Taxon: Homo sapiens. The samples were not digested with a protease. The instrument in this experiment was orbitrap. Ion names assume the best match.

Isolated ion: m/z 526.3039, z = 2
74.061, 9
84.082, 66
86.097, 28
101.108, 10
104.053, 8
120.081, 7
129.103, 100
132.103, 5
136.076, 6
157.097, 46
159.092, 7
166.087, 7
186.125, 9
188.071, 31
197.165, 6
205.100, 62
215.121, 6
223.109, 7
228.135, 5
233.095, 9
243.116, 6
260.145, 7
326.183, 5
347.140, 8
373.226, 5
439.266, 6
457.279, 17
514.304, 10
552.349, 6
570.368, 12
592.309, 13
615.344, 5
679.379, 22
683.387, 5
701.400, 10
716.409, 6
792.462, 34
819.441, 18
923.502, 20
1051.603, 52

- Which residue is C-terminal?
  F, phenylalanine.

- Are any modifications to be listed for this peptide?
  No reportable modification.

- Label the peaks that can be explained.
  166.09 is y1, 223.11 is y2, 679.38 is y7, 792.46 is y8, 923.50 is y9, 260.15 is b2, 373.23 is b3, 716.41 is b7, 243.12 is b2-NH3, 101.11 is a1, 1051.60 is p, 74.06 is imm. T, 84.08 is imm. K-NH3, 86.10 is imm. L/I, 104.05 is imm. M, 120.08 is imm. F

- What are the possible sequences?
  KMLGTGKLGF
Est. probability: 99%

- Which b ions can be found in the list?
  b2, b3 and b7.

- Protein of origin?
  C-Jun-amino-terminal kinase-interacting protein 3 (MAPK8IP3, Q9UPT6), residues 1133 to 1142 (not unique: other genes encoding it, 1).